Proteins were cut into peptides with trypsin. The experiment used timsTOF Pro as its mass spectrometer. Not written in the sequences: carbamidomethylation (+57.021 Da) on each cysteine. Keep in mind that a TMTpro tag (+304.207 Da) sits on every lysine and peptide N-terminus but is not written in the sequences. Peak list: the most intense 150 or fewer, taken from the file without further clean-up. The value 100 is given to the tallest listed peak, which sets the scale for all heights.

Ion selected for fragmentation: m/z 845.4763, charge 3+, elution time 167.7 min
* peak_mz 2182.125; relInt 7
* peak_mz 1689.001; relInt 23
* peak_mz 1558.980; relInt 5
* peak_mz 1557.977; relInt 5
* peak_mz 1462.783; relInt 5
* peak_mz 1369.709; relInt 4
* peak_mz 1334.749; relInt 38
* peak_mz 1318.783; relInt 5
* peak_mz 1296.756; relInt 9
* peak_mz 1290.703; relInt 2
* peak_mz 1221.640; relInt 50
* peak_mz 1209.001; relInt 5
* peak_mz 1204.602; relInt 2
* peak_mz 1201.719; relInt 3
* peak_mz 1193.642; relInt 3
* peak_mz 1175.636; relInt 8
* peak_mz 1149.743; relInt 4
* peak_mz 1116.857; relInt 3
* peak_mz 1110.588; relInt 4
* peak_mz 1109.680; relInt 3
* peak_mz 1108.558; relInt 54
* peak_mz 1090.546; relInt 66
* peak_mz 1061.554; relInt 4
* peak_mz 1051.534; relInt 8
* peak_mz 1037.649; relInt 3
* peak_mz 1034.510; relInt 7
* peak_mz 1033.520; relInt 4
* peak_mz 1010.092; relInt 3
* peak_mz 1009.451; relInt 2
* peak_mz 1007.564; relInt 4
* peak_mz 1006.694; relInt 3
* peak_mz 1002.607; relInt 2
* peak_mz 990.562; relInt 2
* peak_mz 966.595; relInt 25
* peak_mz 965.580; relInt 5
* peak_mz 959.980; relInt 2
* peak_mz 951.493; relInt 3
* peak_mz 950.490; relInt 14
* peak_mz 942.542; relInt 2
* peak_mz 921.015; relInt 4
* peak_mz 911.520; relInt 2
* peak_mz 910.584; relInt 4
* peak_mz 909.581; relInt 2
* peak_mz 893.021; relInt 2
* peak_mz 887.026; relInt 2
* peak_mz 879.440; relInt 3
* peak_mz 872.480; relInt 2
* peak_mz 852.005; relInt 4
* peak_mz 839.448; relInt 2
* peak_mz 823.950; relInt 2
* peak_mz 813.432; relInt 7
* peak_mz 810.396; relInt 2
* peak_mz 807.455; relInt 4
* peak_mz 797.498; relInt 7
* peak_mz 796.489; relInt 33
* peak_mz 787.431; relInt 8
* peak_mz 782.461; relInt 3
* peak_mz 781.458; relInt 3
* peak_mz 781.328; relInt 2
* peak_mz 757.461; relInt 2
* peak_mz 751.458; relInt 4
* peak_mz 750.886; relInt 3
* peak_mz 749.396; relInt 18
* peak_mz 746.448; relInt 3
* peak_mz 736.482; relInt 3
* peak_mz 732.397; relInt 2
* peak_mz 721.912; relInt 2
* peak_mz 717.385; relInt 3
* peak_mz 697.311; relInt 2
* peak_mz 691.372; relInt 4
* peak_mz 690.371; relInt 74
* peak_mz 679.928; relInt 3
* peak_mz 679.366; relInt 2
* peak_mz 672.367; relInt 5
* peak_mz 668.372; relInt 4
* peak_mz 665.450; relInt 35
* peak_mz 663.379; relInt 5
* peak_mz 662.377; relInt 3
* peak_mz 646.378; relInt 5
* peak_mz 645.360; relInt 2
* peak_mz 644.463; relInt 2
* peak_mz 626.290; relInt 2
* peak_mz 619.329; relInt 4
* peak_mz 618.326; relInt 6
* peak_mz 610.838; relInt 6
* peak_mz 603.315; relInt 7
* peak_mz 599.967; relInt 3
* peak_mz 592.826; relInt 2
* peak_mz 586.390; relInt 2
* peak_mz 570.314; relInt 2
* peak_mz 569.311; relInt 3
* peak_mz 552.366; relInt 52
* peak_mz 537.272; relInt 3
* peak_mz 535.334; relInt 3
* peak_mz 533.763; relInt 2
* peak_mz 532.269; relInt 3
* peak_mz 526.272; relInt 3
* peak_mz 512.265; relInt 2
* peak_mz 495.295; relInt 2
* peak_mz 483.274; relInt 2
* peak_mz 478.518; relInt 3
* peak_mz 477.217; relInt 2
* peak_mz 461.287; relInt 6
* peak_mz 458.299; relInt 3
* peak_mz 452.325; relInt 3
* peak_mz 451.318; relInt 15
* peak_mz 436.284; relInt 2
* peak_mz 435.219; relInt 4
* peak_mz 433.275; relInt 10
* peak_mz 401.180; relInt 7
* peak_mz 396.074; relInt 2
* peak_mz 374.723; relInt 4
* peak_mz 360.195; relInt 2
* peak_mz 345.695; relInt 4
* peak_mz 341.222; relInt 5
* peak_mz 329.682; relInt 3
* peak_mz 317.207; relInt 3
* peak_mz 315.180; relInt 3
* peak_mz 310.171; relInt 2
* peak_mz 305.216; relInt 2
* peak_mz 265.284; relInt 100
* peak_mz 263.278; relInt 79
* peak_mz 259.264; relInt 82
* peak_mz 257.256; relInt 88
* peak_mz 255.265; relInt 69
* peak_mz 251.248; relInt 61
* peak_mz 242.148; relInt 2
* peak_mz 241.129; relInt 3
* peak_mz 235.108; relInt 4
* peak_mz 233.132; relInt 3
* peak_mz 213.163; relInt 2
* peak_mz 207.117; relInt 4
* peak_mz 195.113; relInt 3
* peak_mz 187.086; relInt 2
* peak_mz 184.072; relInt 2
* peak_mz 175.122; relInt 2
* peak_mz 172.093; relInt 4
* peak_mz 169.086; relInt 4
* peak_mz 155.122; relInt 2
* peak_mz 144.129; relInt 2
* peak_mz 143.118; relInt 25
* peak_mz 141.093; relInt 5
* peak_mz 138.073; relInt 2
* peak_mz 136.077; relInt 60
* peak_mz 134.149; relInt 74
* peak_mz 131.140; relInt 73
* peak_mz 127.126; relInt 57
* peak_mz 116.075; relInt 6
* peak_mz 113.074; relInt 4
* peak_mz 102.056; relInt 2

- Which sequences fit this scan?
  QEGAPYTGILYAGIMLTK
How sure: 0.99

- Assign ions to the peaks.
    102.056 immonium E
  127.126 tag reporter
  131.140 tag reporter
  134.149 tag reporter
  136.077 immonium Y
  235.108 int. YA
  242.148 int. AGI
  305.216 cleaved tag
  433.275 b1
  451.318 y1
  452.325 y1+i
  535.334 y2-NH3
  552.366 y2
  645.360 int. PYTGIL
  662.377 a4
  665.450 y3
  672.367 b4-H2O
  690.371 b4
  691.372 b4+i
  787.431 b5
  796.489 y4
  797.498 y4+i
  909.581 y5
  950.490 b6
  951.493 b6+i
  966.595 y6
  1033.520 b7-H2O
  1034.510 b7-NH3
  1051.534 b7
  1090.546 b8-H2O
  1108.558 b8
  1193.642 a9
  1204.602 b9-NH3
  1221.640 b9
  1296.756 y9-NH3

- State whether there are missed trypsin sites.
  The peptide contains none.

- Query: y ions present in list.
  y1, y2, y3, y4, y5 and y6.